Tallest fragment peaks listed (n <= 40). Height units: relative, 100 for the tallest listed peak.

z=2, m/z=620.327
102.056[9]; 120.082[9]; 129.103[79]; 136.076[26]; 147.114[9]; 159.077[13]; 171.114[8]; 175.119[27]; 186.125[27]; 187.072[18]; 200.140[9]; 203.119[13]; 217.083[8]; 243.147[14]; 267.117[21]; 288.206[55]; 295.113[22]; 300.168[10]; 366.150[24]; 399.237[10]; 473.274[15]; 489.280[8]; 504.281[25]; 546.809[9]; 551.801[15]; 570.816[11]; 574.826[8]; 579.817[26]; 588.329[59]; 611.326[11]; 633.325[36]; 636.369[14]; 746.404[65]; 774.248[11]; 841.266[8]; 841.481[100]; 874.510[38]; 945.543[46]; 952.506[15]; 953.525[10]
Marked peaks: Imm-E = 102.056 | Imm-F = 120.082 | y1 = 175.119 | a2 = 267.117 | b2 = 295.113 | b3 = 366.150 | y3-H2O = 399.237 | y8²⁺ = 473.274 | y4 = 504.281 | y9²⁺ = 546.809 | parent-CH4SO²⁺ = 588.329 | parent-H2O²⁺ = 611.326 | y5 = 633.325 | y6 = 746.404 | y7 = 874.510 | y8 = 945.543
Call: M[Oxidation]FAKLESLER, 99%
Mods: oxidation on M1
Bond coverage: 7 of 9
Source protein: Peptide chain release factor 1 (prfA, A0A4P6HP45)
Position in protein: 1-10
Neutral mass: 1238.639 Da
Residues whose order the peaks leave open: S7-E9

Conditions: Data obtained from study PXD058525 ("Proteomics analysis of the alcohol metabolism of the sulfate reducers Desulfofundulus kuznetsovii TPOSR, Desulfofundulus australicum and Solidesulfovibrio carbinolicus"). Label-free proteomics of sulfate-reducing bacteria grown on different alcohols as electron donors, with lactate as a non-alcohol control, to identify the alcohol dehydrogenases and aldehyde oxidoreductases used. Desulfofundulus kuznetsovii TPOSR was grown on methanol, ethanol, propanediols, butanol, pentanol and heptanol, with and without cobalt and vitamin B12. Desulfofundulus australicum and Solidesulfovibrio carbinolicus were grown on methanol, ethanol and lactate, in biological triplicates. Sample details: material: cells; genotype: wild type; treatment: electron donor: ethanol; dose: 20 mM; medium: sulfate basal medium with cobalt and vitamin B12; time: mid-exponential phase. The peptides come from proteins digested with trypsin. Spectra were acquired by HCD fragmentation; the instrument was Orbitrap Exploris 480.